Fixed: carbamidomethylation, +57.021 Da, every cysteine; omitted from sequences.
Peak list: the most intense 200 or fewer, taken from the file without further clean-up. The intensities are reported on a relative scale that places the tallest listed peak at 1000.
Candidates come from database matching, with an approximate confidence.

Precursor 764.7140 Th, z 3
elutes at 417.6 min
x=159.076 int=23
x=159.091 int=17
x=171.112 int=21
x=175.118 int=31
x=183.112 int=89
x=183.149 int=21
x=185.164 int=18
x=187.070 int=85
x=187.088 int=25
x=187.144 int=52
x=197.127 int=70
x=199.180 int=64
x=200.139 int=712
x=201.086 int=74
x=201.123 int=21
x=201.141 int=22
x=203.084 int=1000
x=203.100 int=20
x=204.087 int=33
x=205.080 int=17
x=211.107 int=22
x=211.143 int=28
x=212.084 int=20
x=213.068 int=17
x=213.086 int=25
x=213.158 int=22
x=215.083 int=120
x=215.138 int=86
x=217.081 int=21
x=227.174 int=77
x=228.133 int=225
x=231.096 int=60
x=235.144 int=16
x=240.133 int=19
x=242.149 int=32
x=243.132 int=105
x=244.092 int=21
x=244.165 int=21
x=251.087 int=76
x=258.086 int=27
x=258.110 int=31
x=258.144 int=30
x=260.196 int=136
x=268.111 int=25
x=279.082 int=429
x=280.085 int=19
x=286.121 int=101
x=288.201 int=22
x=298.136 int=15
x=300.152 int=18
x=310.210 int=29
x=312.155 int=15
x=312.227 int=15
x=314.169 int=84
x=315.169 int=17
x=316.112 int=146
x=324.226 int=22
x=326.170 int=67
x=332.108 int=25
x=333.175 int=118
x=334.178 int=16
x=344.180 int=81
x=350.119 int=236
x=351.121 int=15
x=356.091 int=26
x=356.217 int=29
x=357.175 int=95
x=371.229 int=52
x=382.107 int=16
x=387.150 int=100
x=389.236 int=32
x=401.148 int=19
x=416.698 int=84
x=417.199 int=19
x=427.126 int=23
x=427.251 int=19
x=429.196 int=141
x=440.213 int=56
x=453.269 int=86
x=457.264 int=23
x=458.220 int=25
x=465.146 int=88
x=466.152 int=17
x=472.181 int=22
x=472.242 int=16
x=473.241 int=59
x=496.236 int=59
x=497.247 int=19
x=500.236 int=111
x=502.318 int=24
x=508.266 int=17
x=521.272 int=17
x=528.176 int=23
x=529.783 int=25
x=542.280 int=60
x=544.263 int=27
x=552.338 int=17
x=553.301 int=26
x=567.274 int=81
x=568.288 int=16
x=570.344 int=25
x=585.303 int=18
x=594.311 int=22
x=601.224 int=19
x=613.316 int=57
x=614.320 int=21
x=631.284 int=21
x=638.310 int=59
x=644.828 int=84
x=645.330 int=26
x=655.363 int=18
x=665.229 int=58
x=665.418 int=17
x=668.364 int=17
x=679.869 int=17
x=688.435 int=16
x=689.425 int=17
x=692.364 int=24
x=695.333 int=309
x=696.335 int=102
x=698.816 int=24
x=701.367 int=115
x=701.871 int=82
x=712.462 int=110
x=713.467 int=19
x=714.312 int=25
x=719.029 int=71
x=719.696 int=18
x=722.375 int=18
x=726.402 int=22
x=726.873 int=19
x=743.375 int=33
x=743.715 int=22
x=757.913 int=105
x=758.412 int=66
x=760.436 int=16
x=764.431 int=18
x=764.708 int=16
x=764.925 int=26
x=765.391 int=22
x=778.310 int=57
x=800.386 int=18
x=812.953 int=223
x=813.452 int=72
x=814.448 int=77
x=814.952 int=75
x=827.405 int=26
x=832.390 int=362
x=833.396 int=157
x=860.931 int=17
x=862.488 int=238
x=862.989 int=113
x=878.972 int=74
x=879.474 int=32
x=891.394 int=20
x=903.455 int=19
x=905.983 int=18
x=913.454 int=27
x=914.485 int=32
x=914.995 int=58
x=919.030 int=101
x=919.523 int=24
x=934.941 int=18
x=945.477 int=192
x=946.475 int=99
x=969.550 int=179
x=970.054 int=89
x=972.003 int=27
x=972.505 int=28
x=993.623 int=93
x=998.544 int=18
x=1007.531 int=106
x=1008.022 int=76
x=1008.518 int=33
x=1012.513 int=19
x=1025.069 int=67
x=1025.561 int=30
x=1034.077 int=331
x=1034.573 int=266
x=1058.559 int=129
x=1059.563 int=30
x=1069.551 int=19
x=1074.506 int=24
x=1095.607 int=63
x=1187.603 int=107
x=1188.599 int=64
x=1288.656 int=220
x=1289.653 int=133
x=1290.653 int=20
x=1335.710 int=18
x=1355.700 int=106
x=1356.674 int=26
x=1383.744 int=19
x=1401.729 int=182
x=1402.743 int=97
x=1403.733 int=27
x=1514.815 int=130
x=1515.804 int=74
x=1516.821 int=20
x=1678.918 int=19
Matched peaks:
215.08 b2-CH4SO
251.09 a2
258.14 y2-H2O
279.08 b2
280.09 b2 isotope
286.12 b3-CH4SO
314.17 internal AEI
316.11 internal DAE
326.17 internal LTE-H2O
332.11 b3-H2O
333.18 y3
334.18 y3 isotope
344.18 internal LTE
350.12 b3
351.12 b3 isotope
356.22 internal EII
387.15 internal ADAE
401.15 b4-CH4SO
416.70 y8++
417.20 y8++ isotope
427.25 internal AEII
429.20 internal DAEI
457.26 internal ILTE
465.15 b4
466.15 b4 isotope
472.18 b5-CH4SO
473.24 y9++
496.24 y4
521.27 y10-NH3++
529.78 y10++
567.27 y5
585.30 y11-H2O++
594.31 y11++
601.22 b6-CH4SO
638.31 y6
644.83 y12++
645.33 y12++ isotope
665.23 b6
692.36 y13-H2O++
695.33 y7
696.34 y7 isotope
701.37 y13++
701.87 y13++ isotope
714.31 b7-CH4SO
743.38 precursor-CH4SO+++
743.72 precursor-CH4SO+++ isotope
757.91 y14++
758.41 y14++ isotope
764.71 precursor+++
778.31 b7
814.45 y15++
814.95 y15++ isotope
832.39 y8
833.40 y8 isotope
878.97 y16++
879.47 y16++ isotope
891.39 b8
905.98 y17-NH3++
914.49 y17++
945.48 y9
946.48 y9 isotope
972.00 y18++
972.51 y18++ isotope
1007.53 y19++
1058.56 y10
1059.56 y10 isotope
1187.60 y11
1188.60 y11 isotope
1288.66 y12
1289.65 y12 isotope
1290.65 y12 2nd isotope
1401.73 y13
1402.74 y13 isotope
1514.82 y14
What it could be: {"MM[Oxidation]ADAEIILTELIHGAAYGEK": 0.50, "M[Oxidation]MADAEIILTELIHGAAYGEK": 0.50}
The peaks do not settle the modification site.
Protein: Mitochondrial-processing peptidase subunit alpha (TRIADDRAFT_21554, B3RNV1) | Neutral mass: 2291.120 Da
Looks chimeric with: NIETLVSCLRDPALPLLELK/3 at m/z 765.43, with b2 228.13, y2 260.20, b3 357.18, y3 389.24, b4 458.22, y4 502.32, y6 712.46, y9 993.62

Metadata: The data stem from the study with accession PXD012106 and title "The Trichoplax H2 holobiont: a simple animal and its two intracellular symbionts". Organism: Trichoplax sp. H2. Sample details: material: whole animals. The digestion used trypsin. MS2 spectra: HCD, acquired on Q Exactive.